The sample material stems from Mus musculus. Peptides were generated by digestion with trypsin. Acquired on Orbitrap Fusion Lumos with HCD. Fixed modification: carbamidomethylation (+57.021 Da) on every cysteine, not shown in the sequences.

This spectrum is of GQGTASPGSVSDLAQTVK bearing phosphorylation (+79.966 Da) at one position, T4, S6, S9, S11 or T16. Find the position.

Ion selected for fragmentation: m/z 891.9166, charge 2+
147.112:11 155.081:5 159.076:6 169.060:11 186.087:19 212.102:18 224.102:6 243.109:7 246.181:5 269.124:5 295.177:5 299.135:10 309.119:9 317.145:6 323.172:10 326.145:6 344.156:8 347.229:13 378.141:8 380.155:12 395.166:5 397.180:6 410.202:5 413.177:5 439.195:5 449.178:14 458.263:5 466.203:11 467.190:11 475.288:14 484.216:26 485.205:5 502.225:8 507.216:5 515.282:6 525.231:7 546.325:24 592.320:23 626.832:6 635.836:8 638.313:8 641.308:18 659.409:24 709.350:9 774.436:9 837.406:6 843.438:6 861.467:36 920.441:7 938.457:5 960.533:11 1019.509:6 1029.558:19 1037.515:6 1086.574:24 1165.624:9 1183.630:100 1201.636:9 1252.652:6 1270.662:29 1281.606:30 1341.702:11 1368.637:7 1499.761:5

The position is S9, as in GQGTASPGS[Phospho]VSDLAQTVK. Take y8 at 861.467 and y9 at 960.533: this evidence fits S9 and not S11. Supporting ion data: b6 at 502.225, y12 2+ at 641.308 and y12 at 1281.606. Fit: S9, not S6. S9, not T4, is consistent with b4 at 344.156, y12 2+ at 641.308 and y12 at 1281.606.

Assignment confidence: high
Fragment assignments: y1 (147.112); y2 (246.181); y3 (347.229); y4 (475.288); y5 (546.325); y6 (659.409); y7 (774.436); y8 (861.467); y9 (960.533); y12 (1281.606); y12 2+ (641.308); y13 (1368.637); b2 (186.087); b3 (243.109); b4 (344.156); b6 (502.225); y4-NH3 (458.263); y10-H3PO4 (1029.558); y10-H3PO4 2+ (515.282); y11-H3PO4 (1086.574); y12-H3PO4 (1183.630); y12-H3PO4 2+ (592.320); y13-H3PO4 (1270.662); y13-H3PO4 2+ (635.836); y14-H3PO4 (1341.702); y16-H3PO4 (1499.761); b2-NH3 (169.060); b4-H2O (326.145); b5-H2O (397.180); b6-H2O (484.216); int(PG) (155.081); int(GT) (159.076); int(GTAS) (317.145)